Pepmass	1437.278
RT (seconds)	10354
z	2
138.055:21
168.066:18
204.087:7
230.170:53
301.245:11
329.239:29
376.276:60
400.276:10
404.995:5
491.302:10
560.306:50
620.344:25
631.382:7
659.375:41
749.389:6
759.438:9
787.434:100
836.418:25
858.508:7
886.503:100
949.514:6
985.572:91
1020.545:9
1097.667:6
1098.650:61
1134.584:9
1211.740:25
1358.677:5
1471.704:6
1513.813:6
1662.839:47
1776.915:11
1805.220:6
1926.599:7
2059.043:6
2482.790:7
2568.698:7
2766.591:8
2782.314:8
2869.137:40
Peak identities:
376.276 y1
491.302 y2
620.344 y3
749.389 y4
836.418 y5
1020.545 y7
1134.584 y8
329.239 b1
400.276 b2
560.306 b3
659.375 b4
787.434 b5
886.503 b6
985.572 b7
1098.650 b8
1211.740 b9
301.245 a1
631.382 a4
759.438 a5
858.508 a6
230.170 tag ion
Peptide call: [TMT6plex]-VAC[Carbamidomethyl]VQVVIIPC[Carbamidomethyl]GITNALSEEDK[TMT6plex] 99%
Modified residues: a TMT 6/10/11-plex tag on the N-terminus, carbamidomethylation on C3, carbamidomethylation on C11 and a TMT 6/10/11-plex tag on K22 | Formula: C119[13C]8H215N29[15N]2O39S2 | Calculated monoisotopic mass: 2872.5444 Da | Source protein: Bifunctional glutamate/proline--tRNA ligase (EPRS1, P07814) | Precursor neutral mass: 2872.541 Da

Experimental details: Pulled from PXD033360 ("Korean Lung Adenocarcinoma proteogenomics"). Taxonomy: Homo sapiens. Sample details: material: lung tissue; clinical group: never-smoker lung adenocarcinoma without EGFR or ALK alteration; extract: tryptic peptides, high-pH reversed-phase fraction, global proteome; fraction: 8. The sample was digested using trypsin. Instrument used: Q Exactive. Fragmentation used: HCD.